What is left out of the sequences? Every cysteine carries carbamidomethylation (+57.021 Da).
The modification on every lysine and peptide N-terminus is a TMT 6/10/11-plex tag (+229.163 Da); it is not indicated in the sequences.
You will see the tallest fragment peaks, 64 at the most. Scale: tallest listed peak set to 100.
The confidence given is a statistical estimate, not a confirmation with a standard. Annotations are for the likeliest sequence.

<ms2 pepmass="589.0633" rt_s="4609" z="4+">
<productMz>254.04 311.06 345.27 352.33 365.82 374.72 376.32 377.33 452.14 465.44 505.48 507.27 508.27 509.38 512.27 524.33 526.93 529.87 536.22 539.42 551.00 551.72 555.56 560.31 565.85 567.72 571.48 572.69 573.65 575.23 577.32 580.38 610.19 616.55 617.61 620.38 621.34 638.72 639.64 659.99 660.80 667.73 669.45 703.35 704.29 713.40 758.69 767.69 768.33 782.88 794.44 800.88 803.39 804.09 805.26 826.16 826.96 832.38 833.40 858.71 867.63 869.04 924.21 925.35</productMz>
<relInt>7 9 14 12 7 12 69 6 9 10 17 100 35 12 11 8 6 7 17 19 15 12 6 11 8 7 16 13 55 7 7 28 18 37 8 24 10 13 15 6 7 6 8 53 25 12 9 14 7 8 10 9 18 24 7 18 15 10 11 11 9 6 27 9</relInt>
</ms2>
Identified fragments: y1+ = 376.32 | y2+ = 507.27 | y3+ = 620.38 | y4++ = 374.72 | y7++ = 539.42 | y9++ = 669.45 | y12++ = 826.16 | b10++ = 638.72 | b13++ = 803.39 | b14++ = 867.63 | b15++ = 924.21 | b13-H2O++ = 794.44 | b5+ or b11++ = 703.35 | y1+ isotope = 377.33 | y2+ isotope = 508.27 | y3+ isotope = 621.34
Leading candidate: PGTMSPESFLEEAQIMK
Chance of being right: 0.90
Alternatives: none close
PTMs: only the fixed ones; Monoisotopic mass: 2352.2111 Da; Explained intensity: 42%; Bonds covered: 7 of 16; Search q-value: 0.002; Protein match: Tyrosine-protein kinase Fyn (FYN, P06241); Protein's organism: Homo sapiens; Measured neutral mass: 2352.224 Da

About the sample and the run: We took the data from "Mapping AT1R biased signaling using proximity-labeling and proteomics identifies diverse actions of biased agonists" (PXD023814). Sample source (organism): Homo sapiens. The enzyme used for digestion was trypsin. Fragmentation used: CID. Fragment m/z values are accurate only to about 0.5.